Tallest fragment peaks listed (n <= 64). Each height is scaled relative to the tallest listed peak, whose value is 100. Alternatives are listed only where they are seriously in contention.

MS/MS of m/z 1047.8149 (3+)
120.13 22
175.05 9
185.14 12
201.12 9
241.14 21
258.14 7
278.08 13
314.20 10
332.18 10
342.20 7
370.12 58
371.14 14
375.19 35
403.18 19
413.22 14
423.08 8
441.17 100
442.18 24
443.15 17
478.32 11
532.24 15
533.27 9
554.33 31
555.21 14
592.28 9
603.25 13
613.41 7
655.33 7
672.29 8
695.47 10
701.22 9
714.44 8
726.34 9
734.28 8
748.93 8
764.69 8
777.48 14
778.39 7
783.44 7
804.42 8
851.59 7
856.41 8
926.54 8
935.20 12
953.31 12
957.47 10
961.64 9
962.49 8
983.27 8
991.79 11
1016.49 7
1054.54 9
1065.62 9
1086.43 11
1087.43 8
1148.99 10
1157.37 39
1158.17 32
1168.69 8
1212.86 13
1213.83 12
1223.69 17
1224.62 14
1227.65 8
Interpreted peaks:
b4: 441.17
b3: 370.12
y21++: 1157.37
b5: 554.33
b4 isotope: 442.18
Imm-F: 120.13
b2: 241.14
y10: 1223.69
b5 isotope: 555.21
a4: 413.22
y10 isotope: 1224.62
b3 isotope: 371.14
y2: 278.08
y17++: 935.20
y9: 1086.43
y18++: 991.79
y4: 478.32
y8: 957.47
y5: 592.28
b6: 701.22
b4-H2O: 423.08
b8: 926.54
y7: 856.41
y9 isotope: 1087.43
a3: 342.20
Hits: {"C(pyrocam)PEALFQPSFLGMESAGIHETTYNSIMK": 0.70, "other": 0.30}
Observed mass: 3140.423 Da

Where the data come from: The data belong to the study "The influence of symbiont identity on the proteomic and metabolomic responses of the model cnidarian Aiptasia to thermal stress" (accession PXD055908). Sample source (organism): Exaiptasia diaphana. The digesting enzyme was trypsin. Instrument: Orbitrap Fusion Lumos (fragmentation by HCD). Fragment m/z values are accurate only to about 0.5.